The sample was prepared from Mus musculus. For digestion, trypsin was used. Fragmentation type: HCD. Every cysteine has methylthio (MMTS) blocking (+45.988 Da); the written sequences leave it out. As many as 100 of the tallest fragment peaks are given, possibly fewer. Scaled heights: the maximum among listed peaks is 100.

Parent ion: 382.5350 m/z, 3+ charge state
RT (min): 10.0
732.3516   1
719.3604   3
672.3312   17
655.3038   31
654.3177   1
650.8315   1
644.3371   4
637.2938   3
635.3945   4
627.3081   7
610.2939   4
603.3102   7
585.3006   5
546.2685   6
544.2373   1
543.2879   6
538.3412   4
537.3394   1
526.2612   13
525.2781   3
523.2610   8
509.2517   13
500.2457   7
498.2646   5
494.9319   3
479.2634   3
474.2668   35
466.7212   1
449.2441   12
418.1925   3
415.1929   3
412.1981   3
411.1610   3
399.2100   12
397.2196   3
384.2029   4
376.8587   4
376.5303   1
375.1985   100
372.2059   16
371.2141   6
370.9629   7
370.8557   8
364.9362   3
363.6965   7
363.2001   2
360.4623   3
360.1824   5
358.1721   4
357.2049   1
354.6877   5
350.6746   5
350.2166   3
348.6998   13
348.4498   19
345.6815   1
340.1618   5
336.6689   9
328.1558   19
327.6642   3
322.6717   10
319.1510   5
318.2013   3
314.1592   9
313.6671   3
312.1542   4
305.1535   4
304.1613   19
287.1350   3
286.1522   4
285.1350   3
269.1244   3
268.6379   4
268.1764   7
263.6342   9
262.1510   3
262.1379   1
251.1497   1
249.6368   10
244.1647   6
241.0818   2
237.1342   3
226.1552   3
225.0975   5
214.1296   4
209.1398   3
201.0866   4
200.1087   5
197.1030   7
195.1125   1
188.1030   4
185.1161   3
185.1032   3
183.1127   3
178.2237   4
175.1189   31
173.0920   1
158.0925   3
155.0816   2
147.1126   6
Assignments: 175.1189 -> y1, 304.1613 -> y2, 375.1985 -> y3, 188.1030 -> y3 2+, 474.2668 -> y4, 603.3102 -> y5, 732.3516 -> y6, 509.2517 -> y8 2+, 543.2879 -> b4, 672.3312 -> b5, 336.6689 -> b5 2+, 158.0925 -> y1-NH3, 286.1522 -> y2-H2O, 287.1350 -> y2-NH3, 358.1721 -> y3-NH3, 585.3006 -> y5-H2O, 500.2457 -> y8-H2O 2+, 268.1764 -> b2-NH3, 397.2196 -> b3-NH3, 525.2781 -> b4-H2O, 526.2612 -> b4-NH3, 263.6342 -> b4-NH3 2+, 654.3177 -> b5-H2O, 655.3038 -> b5-NH3, 327.6642 -> b5-H2O 2+, 328.1558 -> b5-NH3 2+, 644.3371 -> a5, 376.5303 -> precursor-H2O 3+, 376.8587 -> precursor-NH3 3+, 173.0920 -> int AE-CO, 201.0866 -> int AE, 415.1929 -> int REE, 544.2373 -> int REEE
Plausible peptides:
1) KREEEVAER (99%)
Modified residues: none | Formula: C46H80N16O18 | Error: -0.4 ppm | Matched intensity: 54% | Backbone bonds with an ion: 7 of 8 | Taxon: Mus musculus | Precursor neutral mass: 1144.583 Da | Order not shown by the fragments: R2-E3